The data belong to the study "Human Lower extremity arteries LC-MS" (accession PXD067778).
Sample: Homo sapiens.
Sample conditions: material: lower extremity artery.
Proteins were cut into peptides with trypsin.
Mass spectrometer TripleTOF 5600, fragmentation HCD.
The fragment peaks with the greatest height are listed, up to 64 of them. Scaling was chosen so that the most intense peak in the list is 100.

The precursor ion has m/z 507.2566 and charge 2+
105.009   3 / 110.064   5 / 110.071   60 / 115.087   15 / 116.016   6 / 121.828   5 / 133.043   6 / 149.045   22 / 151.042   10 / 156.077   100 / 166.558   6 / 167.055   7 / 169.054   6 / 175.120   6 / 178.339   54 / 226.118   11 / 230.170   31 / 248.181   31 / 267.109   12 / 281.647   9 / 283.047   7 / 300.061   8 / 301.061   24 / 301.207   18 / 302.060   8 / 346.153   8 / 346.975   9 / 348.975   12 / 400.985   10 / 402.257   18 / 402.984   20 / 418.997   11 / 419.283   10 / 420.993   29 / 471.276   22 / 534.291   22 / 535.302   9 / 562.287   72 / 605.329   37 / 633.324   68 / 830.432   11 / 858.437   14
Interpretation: [+229.1629]-ATC[+57.0215]APQH [95%]
Calculated mass: 1012.4963 Da; Intensity explained: 55%; Bonds covered: 5 of 6; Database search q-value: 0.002; Protein's organism: Homo sapiens; Neutral mass: 1012.499 Da
Ions assigned:
156.077: y1
562.287: b3
633.324: b4
110.071: imm. H
605.329: a4
230.170: whole tag
534.291: a3
301.207: b1
402.257: b2
858.437: b6
267.109: y2-NH3
226.118: int(PQ)
133.043: imm. C(cam)